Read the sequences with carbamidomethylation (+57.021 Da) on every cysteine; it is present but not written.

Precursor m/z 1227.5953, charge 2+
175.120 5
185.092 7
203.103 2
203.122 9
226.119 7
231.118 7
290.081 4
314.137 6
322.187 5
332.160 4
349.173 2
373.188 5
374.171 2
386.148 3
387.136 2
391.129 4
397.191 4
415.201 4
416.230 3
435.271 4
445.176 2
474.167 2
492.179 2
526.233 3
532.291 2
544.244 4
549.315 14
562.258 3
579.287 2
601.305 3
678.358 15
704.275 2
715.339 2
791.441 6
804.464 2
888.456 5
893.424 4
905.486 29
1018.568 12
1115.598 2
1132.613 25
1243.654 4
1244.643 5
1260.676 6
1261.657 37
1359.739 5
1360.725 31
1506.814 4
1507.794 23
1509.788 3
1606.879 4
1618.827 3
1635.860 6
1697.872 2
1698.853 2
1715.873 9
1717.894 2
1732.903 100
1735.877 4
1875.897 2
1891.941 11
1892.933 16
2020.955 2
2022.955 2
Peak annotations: 175.120 is y1+; 322.187 is y2+; 435.271 is y3+; 549.315 is y4+; 678.358 is y5+; 791.441 is y6+; 905.486 is y7+; 1018.568 is y8+; 1132.613 is y9+; 1261.657 is y10+; 1360.725 is y11+; 1507.794 is y12+; 1635.860 is y13+; 1732.903 is y14+; 1892.933 is y15+; 231.118 is b2+; 332.160 is b3+; 562.258 is b5+; 532.291 is y4-NH3+; 888.456 is y7-NH3+; 1115.598 is y9-NH3+; 1243.654 is y10-H2O+; 1244.643 is y10-NH3+; 1618.827 is y13-NH3+; 1715.873 is y14-NH3+; 1875.897 is y15-NH3+; 415.201 is b4-H2O+; 544.244 is b5-H2O+; 704.275 is b6-H2O+; 203.122 is a2+; 185.092 is internal-TT-H2O; 203.103 is internal-TT; 226.119 is internal-PQ; 290.081 is internal-EC; 373.188 is internal-PQF; 386.148 is internal-CPQ; 387.136 is internal-ECP; 391.129 is internal-TEC; 492.179 is internal-TTEC; 715.339 is internal-PQFVQ[+0.9840]N
First choice: MVTTECPQFVQ[+0.9840]NINIENLFR - 98%
PTMs: deamidation on Q11
Molecular formula: C107H168N28O34S2
Share of listed intensity explained: 84%
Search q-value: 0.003
Protein match: Protein S100-A8 (S100a8, P27005)
Taxon: Mus musculus
Precursor neutral mass: 2453.176 Da
Residues whose order the peaks leave open: M1-V2, T4-E5

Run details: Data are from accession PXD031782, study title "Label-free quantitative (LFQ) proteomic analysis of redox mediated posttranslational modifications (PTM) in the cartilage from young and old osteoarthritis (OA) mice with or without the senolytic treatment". Sample species: Mus musculus. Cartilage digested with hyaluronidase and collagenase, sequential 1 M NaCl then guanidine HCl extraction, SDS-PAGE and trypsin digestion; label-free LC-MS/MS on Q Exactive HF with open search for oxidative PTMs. Experimental condition: strain: C57BL/6; material: knee joint cartilage; health: osteoarthritis (anterior cruciate ligament transection). The digest was prepared with trypsin. Mass spectrometer: Q Exactive HF.